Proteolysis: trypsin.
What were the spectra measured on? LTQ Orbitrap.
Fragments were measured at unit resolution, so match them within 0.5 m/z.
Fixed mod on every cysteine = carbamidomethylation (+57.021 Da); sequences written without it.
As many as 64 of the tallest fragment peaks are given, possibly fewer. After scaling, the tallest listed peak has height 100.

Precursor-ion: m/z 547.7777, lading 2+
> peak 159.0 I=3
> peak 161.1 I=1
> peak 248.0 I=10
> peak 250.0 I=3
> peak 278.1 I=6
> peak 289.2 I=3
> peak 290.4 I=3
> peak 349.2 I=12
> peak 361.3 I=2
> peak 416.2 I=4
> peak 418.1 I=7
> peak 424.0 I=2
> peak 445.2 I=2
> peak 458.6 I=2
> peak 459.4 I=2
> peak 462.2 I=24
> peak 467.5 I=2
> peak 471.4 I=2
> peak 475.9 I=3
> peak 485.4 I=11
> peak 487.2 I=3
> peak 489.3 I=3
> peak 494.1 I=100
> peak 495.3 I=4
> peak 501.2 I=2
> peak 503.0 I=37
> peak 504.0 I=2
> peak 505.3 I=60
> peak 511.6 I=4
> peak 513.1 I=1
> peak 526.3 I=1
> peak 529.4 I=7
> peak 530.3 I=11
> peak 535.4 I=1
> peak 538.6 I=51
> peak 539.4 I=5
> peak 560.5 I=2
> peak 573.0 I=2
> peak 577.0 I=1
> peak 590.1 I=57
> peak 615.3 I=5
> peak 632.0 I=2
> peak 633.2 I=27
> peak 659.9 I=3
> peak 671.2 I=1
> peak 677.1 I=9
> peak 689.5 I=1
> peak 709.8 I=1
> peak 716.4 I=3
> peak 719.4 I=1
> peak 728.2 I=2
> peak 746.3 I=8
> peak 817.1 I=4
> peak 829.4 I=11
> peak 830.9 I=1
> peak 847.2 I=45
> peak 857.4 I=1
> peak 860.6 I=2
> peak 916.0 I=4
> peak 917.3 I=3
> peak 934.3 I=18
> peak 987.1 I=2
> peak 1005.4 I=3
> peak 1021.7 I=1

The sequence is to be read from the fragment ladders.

Precursor at m/z 547.7777 and 2+, hence neutral mass 1093.541 Da.

From a start of water plus a proton (19.018), the y ions read from the C-terminal end:
y ion 248.0: +229.0 = a mass that would fit D + N, or K/Q + T
y ion 418.1: +170.1 = a mass that would fit A + V, or G + L/I
y ion 505.3: +87.2 = S
y ion 633.2: +127.9 = K/Q
y ion 746.3: +113.1 = L/I
Remaining mass between the last y ion and MH+: 348.2 = a gap of unknown composition

b ions: N-terminus first, starting mass one proton (1.007):
b2 278.1: +277.1 = a mass that would fit N + Y
b3 349.2: +71.1 = A
b4 462.2: +113.0 = L/I
b5 590.1: +127.9 = K/Q
b6 677.1: +87.0 = S
b8 847.2: +170.1 = a mass that would fit A + V, or G + L/I
b9 934.3: +87.1 = S
b10 1005.4: +71.1 = A
Step from the last b ion to MH+ less water: 71.1 = A

From these steps alone: [277.1]AL(K/Q)S[170.1]SAA. Any L could be I.

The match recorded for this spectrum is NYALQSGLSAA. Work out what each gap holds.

277.1 = NY (calculated 277.106)
170.1 = GL (calculated 170.106)
Peptide mass: 1093.540 Da (calculated).

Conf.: high, 99%
Marked peaks:
y3	248.0
a2	250.0
b2	278.1
b3	349.2
y5	418.1
b4	462.2
y6-H2O	487.2
y6	505.3
prec-H2O 2+	538.6
b5	590.1
y7-H2O	615.3
y7	633.2
b6	677.1
b7-H2O	716.4
y8	746.3
b8-H2O	829.4
b8	847.2
b9-NH3	917.3
b9	934.3
b10	1005.4